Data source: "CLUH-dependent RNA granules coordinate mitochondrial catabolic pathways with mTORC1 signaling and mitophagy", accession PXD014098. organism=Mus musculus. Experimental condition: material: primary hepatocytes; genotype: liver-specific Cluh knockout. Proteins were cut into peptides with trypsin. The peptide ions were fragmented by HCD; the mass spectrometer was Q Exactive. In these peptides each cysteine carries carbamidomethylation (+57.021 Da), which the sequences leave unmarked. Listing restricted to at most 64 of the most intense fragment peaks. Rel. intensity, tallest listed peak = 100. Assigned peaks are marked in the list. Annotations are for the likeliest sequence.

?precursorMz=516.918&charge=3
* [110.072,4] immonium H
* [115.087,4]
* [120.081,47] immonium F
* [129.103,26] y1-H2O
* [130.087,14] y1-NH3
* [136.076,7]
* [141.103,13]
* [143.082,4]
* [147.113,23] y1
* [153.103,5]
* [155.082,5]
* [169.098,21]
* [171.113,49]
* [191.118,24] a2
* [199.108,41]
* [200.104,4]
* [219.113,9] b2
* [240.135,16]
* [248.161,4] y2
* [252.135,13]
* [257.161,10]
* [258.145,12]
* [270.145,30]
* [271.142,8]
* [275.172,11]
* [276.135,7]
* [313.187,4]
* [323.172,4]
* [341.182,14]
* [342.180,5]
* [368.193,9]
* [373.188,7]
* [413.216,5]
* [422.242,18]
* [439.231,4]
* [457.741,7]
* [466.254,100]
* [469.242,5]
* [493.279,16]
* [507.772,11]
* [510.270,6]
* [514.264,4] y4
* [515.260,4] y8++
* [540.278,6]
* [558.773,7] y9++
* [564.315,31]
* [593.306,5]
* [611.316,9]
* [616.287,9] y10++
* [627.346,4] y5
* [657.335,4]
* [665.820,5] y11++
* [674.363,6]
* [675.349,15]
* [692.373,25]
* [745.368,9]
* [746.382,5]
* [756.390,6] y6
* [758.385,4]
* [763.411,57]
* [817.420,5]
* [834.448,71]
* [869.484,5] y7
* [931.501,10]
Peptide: AFVDSCLQ(+0.98)LHETK
How sure: 99%
Alternatives: none in contention
Chemical formula: C67H105N17O23S
Theoretical neutral mass: 1547.7290 Da
Backbone bonds with an ion: 10 of 12
From protein: Long-chain specific acyl-CoA dehydrogenase, mitochondrial (Acadl, P51174)
Protein positions: 346-358
Neutral mass: 1547.732 Da